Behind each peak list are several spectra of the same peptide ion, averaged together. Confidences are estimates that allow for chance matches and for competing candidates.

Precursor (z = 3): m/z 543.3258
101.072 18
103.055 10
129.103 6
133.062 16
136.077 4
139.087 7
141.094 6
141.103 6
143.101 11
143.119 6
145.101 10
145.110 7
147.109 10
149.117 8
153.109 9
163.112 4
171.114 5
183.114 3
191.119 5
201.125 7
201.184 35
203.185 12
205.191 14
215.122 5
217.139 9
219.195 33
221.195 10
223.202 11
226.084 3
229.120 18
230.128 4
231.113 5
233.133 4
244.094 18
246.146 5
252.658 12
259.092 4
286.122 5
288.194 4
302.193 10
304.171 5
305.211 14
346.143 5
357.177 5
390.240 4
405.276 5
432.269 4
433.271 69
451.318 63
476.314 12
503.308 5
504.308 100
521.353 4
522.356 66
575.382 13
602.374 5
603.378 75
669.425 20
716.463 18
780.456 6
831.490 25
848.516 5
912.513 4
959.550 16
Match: (+304.21)-QAVLDQFAK(+304.21)
Reliability: confident
Modified residues: an iTRAQ 8-plex tag on the N-terminus and an iTRAQ 8-plex tag on K9
Calculated monoisotopic mass: 1626.9555 Da
Matched intensity: 63%
Source protein: Probable quinol monooxygenase YgiN (ygiN, P0ADU2)
Position in protein: 18-26
Interpreted peaks:
101.072 18 Q immonium
103.055 10 n/a
129.103 6 n/a
133.062 16 n/a
136.077 4 n/a
139.087 7 n/a
141.094 6 n/a
141.103 6 n/a
143.101 11 n/a
143.119 6 int(AV-CO)
145.101 10 n/a
145.110 7 n/a
147.109 10 n/a
149.117 8 n/a
153.109 9 n/a
163.112 4 n/a
171.114 5 int(AV)
183.114 3 n/a
191.119 5 n/a
201.125 7 int(LD-CO)
201.184 35 n/a
203.185 12 n/a
205.191 14 n/a
215.122 5 n/a
217.139 9 n/a
219.195 33 n/a
221.195 10 n/a
223.202 11 n/a
226.084 3 n/a
229.120 18 int(LD)
230.128 4 int(LD) M+1
231.113 5 n/a
233.133 4 n/a
244.094 18 int(DQ)
246.146 5 n/a
252.658 12 n/a
259.092 4 n/a
286.122 5 n/a
288.194 4 n/a
302.193 10 n/a
304.171 5 n/a
305.211 14 whole tag
346.143 5 n/a
357.177 5 int(LDQ)
390.240 4 n/a
405.276 5 a1
432.269 4 n/a
433.271 69 b1
451.318 63 y1
476.314 12 a2
503.308 5 n/a
504.308 100 b2
521.353 4 n/a
522.356 66 y2
575.382 13 a3
602.374 5 n/a
603.378 75 b3
669.425 20 y3
716.463 18 b4
780.456 6 y4-NH3
831.490 25 b5
848.516 5 n/a
912.513 4 y5
959.550 16 b6

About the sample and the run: The sample under study is from Escherichia coli. Fragmented by HCD.